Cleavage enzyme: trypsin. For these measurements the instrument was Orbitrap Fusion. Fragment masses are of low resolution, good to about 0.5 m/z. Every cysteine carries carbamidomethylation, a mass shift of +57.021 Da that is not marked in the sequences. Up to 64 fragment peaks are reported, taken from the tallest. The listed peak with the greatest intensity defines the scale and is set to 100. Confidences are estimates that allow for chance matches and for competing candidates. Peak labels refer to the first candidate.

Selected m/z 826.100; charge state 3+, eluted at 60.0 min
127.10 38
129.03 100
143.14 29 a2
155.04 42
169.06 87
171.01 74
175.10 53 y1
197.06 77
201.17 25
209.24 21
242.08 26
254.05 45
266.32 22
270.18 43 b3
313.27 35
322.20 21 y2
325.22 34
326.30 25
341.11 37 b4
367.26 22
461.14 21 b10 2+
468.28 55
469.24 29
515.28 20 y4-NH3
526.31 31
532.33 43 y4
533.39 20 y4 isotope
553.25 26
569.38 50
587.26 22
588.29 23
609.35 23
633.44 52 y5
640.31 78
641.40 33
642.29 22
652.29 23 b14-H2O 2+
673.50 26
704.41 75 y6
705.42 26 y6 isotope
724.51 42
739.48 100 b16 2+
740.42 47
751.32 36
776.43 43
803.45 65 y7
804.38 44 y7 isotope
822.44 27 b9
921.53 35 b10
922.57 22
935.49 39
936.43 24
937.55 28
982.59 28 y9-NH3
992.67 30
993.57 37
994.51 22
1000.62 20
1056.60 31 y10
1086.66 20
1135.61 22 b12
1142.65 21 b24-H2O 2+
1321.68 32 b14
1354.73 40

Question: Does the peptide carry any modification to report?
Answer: Yes. Reportable: oxidation on M24.

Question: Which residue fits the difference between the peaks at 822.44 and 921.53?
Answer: Gap: 99.09 | Match: valine (V) | Residue mass: 99.07

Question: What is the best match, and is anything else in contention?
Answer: VAVAAGESHVVDEGVGPVVATPIM(+15.99)R
Posterior probability: 99%